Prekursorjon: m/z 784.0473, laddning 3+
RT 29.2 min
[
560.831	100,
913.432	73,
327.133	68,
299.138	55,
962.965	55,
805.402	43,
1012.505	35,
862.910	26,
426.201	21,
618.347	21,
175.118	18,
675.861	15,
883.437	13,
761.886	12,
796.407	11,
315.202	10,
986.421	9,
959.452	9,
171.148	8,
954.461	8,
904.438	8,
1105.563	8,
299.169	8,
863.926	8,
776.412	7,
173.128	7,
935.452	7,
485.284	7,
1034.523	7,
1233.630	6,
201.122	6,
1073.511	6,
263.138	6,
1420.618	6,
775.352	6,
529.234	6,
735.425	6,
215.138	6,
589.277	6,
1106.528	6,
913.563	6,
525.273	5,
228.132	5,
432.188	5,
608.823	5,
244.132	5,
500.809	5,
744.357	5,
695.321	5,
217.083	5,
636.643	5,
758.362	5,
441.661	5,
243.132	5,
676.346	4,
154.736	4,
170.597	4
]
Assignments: [(175.118, "y1+ +R"), (560.831, "y10++"), (618.347, "y11++ +D"), (675.861, "y12++ +D"), (761.886, "y14++ +GD"), (805.402, "y15++ +S"), (862.910, "y16++ +D"), (913.432, "y17++ +T"), (962.965, "y18++ +V"), (1012.505, "y19++ +V"), (327.133, "b2+ +YY"), (426.201, "b3+ +V"), (525.273, "b4+ +V"), (904.438, "y17-H2O++"), (954.461, "y18-NH3++"), (299.138, "a2+"), (173.128, "int(VT-CO)"), (201.122, "int(VT)"), (215.138, "int(TL)"), (217.083, "int(TD)"), (228.132, "int(IN)"), (263.138, "int(YV)")]
Best match: YYVVTDSGDDDPINPRPGTLR
How sure: firm, 99%
Mods: none; Monoisotopic mass: 2349.1237 Da; Precursor error: -1.5 ppm; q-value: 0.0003; Protein: Pectate lyase (LOC104245827, A0A1U7Y6Q8)

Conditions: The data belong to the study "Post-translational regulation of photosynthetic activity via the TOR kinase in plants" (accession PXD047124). The specimen is from Nicotiana benthamiana. Experimental condition: material: leaf. For digestion, trypsin was used. Peptides were fragmented with HCD and the spectra were recorded on Q Exactive.